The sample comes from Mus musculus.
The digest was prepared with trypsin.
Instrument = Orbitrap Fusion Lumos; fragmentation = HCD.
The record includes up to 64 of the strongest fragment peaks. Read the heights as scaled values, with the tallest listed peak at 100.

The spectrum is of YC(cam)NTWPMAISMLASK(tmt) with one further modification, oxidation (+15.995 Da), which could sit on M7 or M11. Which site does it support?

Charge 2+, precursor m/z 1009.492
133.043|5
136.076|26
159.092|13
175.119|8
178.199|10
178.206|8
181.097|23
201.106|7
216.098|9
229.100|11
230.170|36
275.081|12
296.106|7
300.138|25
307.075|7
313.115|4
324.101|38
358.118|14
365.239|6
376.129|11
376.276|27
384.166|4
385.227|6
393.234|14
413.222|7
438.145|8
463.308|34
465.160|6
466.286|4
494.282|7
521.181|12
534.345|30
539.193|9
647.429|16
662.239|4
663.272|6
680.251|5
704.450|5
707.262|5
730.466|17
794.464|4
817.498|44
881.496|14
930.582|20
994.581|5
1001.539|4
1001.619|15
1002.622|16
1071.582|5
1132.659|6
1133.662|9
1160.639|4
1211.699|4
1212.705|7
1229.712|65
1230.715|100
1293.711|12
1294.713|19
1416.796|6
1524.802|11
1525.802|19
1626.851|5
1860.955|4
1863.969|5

A fit to y5 at 794.464, y6 at 881.496 and y7 at 994.581 is obtained with M11 and not with M7. It is on M11, making the peptide YC(cam)NTWPMAISM(ox)LASK(tmt).

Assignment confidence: 0.99
Annotated peaks:
- 133.043: C(cam) immonium
- 136.076: Y immonium
- 159.092: W immonium
- 230.170: tag ion
- 296.106: a2
- 300.138: internal-PMA
- 324.101: b2
- 358.118: internal-C(cam)NT-H2O
- 376.129: internal-C(cam)NT
- 376.276: y1
- 413.222: internal-PMAI
- 438.145: b3
- 463.308: y2
- 521.181: b4-H2O
- 534.345: y3
- 539.193: b4
- 647.429: y4
- 707.262: b5-H2O
- 730.466: y5-CH4SO
- 794.464: y5
- 817.498: y6-CH4SO
- 881.496: y6
- 930.582: y7-CH4SO
- 994.581: y7
- 1001.619: y8-CH4SO
- 1002.622: y8-CH4SO isotope
- 1132.659: y9-CH4SO
- 1229.712: y10-CH4SO
- 1293.711: y10